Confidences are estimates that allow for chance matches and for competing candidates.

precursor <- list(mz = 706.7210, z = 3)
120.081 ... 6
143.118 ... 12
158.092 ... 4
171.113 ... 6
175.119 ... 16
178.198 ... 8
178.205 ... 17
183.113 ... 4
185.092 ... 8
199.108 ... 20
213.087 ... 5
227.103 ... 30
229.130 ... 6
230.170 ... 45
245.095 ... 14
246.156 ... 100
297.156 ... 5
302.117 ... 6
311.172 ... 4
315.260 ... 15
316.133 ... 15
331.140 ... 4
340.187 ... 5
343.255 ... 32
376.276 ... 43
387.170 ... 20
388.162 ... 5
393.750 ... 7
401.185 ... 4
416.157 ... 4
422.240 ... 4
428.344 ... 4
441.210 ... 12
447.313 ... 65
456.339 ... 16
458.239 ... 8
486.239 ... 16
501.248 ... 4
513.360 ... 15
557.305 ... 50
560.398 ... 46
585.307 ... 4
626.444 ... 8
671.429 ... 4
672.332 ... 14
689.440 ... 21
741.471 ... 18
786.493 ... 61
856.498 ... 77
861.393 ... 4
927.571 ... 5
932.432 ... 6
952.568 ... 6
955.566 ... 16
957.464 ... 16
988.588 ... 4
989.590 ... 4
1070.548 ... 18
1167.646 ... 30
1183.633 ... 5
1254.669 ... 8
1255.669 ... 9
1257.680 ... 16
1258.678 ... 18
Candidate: GIGNGFPM(+15.99)AAVVTTPEIAK(+229.16)
Estimated confidence: good
Mods: oxidation on M8 and a TMT 6/10/11-plex tag on K19
Chemical formula: C92[13C]4H157N22[15N]O28S
Precursor error: +0.9 ppm
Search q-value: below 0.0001
Order taken from the database: G1-I2, G3-A9
Assigned peaks: 447.31 -> y2, 786.49 -> y5, 560.40 -> y3, 230.17 -> intact tag, 376.28 -> y1, 689.44 -> y4, 387.17 -> int(PM(+15.99)AA), 486.24 -> int(PM(+15.99)AAV), 316.13 -> int(PM(+15.99)A), 143.12 -> a2, 393.75 -> y5^2+, 120.08 -> imm. F, 932.43 -> b10, 171.11 -> b2, 340.19 -> int(PEI), 671.43 -> y4-18, 861.39 -> b9, 989.59 -> y7 iso1, 988.59 -> y7, 585.31 -> int(PM(+15.99)AAVV)

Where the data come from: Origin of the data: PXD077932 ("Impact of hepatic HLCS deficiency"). The sample comes from Mus musculus. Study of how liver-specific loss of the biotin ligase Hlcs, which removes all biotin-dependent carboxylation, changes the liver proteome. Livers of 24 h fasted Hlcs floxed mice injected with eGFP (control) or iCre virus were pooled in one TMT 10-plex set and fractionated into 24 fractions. Sample details: run type: fraction series; material: liver; genotype: Hlcs floxed; time: 24 h fasted; tmt mix: eGFP-injected control and iCre-injected Hlcs liver knockout; fraction: 13. Digestion enzyme: trypsin. MS2 spectra: HCD, acquired on Orbitrap Fusion Lumos.